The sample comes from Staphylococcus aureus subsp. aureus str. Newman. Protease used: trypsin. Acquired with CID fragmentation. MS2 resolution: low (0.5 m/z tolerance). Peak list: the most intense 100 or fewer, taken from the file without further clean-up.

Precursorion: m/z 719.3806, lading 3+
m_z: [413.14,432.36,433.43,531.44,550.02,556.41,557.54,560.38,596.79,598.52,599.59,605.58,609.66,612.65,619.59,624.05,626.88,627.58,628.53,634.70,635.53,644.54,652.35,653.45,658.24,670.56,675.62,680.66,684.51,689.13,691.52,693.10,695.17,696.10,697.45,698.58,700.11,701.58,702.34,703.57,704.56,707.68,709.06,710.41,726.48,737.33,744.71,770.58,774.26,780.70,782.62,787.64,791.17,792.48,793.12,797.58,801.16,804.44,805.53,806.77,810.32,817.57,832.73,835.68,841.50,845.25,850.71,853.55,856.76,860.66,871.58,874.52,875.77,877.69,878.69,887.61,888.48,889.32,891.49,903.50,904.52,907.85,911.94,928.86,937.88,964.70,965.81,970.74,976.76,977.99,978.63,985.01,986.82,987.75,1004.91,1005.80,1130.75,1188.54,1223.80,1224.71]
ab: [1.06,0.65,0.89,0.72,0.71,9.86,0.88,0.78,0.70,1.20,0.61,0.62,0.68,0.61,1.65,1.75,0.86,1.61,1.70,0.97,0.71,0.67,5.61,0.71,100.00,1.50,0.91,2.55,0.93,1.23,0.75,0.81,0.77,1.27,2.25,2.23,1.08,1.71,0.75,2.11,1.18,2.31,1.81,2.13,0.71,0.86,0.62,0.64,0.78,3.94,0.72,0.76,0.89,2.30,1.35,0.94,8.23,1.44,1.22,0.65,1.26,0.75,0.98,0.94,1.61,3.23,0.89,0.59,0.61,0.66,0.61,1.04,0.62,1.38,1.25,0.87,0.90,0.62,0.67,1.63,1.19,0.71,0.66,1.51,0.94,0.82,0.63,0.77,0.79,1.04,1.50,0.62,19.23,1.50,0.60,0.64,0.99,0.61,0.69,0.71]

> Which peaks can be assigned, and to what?
556.41: y5, 703.57: y6, 680.66: y12^2+, 780.70: y14^2+, 845.25: y15^2+, 986.82: y17^2+, 658.24: y17^3+, 801.16: b14^2+, 557.54: y5 iso1, 704.56: y6 iso1

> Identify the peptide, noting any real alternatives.
1. ALPWESIIDKEGNFPVQGR | 90%